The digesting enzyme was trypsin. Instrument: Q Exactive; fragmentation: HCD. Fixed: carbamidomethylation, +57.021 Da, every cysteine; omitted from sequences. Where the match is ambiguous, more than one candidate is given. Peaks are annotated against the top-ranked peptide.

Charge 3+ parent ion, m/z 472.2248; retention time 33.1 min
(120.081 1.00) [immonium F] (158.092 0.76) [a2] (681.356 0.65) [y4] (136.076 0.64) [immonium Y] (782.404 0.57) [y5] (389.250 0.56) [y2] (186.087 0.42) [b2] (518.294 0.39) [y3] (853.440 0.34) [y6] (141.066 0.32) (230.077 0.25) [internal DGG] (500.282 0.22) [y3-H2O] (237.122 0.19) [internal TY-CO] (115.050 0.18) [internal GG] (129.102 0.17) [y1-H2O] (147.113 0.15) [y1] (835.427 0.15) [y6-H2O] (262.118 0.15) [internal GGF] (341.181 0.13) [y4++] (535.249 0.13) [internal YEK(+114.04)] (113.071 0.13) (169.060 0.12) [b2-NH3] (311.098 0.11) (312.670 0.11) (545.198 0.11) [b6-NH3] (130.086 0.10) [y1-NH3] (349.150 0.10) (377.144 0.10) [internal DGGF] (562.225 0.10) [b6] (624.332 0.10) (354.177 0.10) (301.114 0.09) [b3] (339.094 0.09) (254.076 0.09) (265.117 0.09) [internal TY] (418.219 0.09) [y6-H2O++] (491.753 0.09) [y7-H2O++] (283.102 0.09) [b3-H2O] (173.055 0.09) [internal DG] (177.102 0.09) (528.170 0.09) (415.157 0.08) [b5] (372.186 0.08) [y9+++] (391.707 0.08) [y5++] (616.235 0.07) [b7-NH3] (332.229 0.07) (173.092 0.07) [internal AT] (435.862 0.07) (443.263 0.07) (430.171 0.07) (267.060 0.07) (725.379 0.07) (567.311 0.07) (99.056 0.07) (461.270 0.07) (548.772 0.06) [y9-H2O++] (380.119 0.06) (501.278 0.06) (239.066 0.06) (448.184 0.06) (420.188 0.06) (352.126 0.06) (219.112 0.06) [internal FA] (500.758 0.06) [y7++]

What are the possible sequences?
  NADGGFATYEK(+114.04)K | 0.99